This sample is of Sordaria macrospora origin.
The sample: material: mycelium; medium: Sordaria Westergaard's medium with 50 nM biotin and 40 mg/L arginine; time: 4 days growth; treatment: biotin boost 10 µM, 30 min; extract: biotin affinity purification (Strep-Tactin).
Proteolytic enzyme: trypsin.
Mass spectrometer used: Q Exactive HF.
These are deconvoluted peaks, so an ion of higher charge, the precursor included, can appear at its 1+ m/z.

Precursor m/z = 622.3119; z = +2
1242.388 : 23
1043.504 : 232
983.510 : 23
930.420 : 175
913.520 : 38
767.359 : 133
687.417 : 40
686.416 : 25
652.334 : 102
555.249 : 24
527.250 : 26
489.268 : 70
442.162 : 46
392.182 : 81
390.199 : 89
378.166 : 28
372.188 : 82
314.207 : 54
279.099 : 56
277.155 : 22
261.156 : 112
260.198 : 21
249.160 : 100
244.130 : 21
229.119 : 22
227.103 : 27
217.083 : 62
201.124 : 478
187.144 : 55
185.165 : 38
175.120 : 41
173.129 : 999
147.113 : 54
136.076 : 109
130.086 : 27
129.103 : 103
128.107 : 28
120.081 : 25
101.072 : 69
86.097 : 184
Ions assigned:
m/z 86.097: imm L/I
m/z 129.103: y1-H2O
m/z 130.086: y1-NH3
m/z 136.076: imm Y
m/z 147.113: y1
m/z 173.129: a2
m/z 201.124: b2
m/z 229.119: internal VE
m/z 244.130: y2-NH3
m/z 249.160: internal LY-CO
m/z 261.156: y2
m/z 277.155: internal LY
m/z 279.099: internal YD
m/z 314.207: b3
m/z 372.188: y3-H2O
m/z 378.166: internal DYV
m/z 390.199: y3
m/z 392.182: internal LYD
m/z 442.162: internal YDY
m/z 489.268: y4
m/z 555.249: internal LYDY
m/z 652.334: y5
m/z 767.359: y6
m/z 930.420: y7
m/z 1043.504: y8
Peptide matches:
1) TVLYDYVENK | 99%
Elemental formula: C57H86N12O19; Calculated mass: 1242.6132 Da; Error: -3.2 ppm; Backbone bonds with an ion: 8 of 9; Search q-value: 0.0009; Source protein: leucine--tRNA ligase (SMACR_08166, A0A8S8ZKG9); Protein positions: 578-587; Observed mass: 1242.609 Da